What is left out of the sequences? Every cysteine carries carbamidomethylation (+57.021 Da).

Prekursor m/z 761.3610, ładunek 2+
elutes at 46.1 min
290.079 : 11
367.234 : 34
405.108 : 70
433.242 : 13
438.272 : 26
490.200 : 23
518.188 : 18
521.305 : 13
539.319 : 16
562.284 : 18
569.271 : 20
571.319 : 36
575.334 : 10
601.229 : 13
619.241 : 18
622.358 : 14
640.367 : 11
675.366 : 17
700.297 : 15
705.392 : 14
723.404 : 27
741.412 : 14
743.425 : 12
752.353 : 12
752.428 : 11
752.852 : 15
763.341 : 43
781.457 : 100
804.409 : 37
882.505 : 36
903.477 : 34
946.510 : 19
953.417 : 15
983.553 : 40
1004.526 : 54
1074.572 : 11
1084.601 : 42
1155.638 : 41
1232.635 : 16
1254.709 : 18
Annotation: [(433.242, "y(4)"), (562.284, "y(5)"), (675.366, "y(6)"), (804.409, "y(7)"), (903.477, "y(8)"), (1004.526, "y(9)"), (1232.635, "y(11)"), (290.079, "b(2)"), (405.108, "b(3)"), (518.188, "b(4)"), (619.241, "b(5)"), (601.229, "b(5)-H2O"), (700.297, "b(6)-H2O"), (490.200, "a(4)"), (752.353, "prec-H2O^2+"), (752.852, "prec-NH3^2+")]
Leading candidate: CEDITVELEASQK, very high
Modifications: only the fixed ones
Chemical formula: C62H104N16O26S
Calculated monoisotopic mass: 1520.7028 Da
Error: +3.0 ppm
Bond coverage: 8 of 12
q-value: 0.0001
Observed mass: 1520.707 Da
Residues whose order the peaks leave open: C1-E2, A10-K13

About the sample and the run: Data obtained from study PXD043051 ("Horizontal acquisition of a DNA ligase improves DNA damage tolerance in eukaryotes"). The sample was sourced from Adineta vaga. Peptides were generated by digestion with trypsin. Data were collected on timsTOF Pro.